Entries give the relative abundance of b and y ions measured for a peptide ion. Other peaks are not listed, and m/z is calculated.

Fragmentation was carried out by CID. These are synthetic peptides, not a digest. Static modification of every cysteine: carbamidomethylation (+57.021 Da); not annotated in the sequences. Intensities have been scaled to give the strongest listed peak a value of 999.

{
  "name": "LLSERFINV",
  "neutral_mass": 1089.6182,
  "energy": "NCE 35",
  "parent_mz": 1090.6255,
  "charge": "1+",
  "mz": [648.38, 973.55, 599.35, 859.50, 746.42, 864.46, 777.43, 977.54, 443.25, 492.28, 314.21, 345.21],
  "intensity": [999, 959, 709, 387, 210, 135, 119, 82, 50, 12, 9, 6],
  "ann": ["y5+", "b8+", "b5+", "b7+", "b6+", "y7+", "y6+", "y8+", "b4+", "y4+", "b3+", "y3+"]
}

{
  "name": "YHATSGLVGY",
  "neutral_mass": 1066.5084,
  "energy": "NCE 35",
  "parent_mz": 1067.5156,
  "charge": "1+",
  "mz": [829.42, 886.44, 730.35, 767.39, 617.27, 904.45, 560.25, 696.36, 372.17, 473.21, 301.13, 595.31, 338.17, 451.26, 508.28],
  "intensity": [999, 368, 355, 53, 38, 33, 29, 28, 25, 25, 12, 10, 6, 3, 2],
  "ann": ["b8+", "b9+", "b7+", "y8+", "b6+", "y9+", "b5+", "y7+", "b3+", "b4+", "b2+", "y6+", "y3+", "y4+", "y5+"]
}

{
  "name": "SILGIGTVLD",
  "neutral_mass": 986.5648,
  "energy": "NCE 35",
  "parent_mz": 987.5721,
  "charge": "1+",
  "mz": [741.45, 854.53, 674.37, 787.46, 642.38, 541.33, 484.31, 504.27, 617.35, 371.23, 900.54, 346.20, 447.24],
  "intensity": [999, 849, 431, 353, 222, 103, 100, 79, 60, 59, 19, 9, 5],
  "ann": ["b8+", "b9+", "y7+", "y8+", "b7+", "b6+", "b5+", "y5+", "y6+", "b4+", "y9+", "y3+", "y4+"]
}

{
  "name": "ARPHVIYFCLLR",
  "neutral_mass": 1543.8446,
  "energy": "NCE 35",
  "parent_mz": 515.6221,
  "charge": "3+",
  "mz": [871.45, 561.32, 561.33, 337.71, 462.26, 281.16, 281.17, 708.39, 419.24, 984.53, 984.54, 674.41, 492.77, 492.77, 436.23, 401.29, 231.63, 572.79, 629.33, 685.87, 354.70, 837.47, 659.36, 288.20, 175.12, 542.30, 228.15, 325.20, 1083.60, 610.83, 201.15, 737.41, 163.10, 1257.66, 1144.57],
  "intensity": [999, 976, 976, 764, 759, 677, 677, 650, 425, 251, 251, 221, 205, 205, 148, 138, 125, 97, 90, 82, 81, 71, 59, 58, 39, 38, 28, 21, 14, 11, 5, 1, 1, 1, 1],
  "ann": ["y6+", "y4+", "b5+", "b6++", "b4+", "y4++", "b5++", "y5+", "b7++", "y7+", "b8+", "b6+", "y7++", "b8++", "y6++", "y3+", "b4++", "b9++", "b10++", "b11++", "y5++", "b7+", "y10++", "y2+", "y1+", "y8++", "b2+", "b3+", "y8+", "y9++", "y3++", "y11++", "b3++", "b10+", "b9+"]
}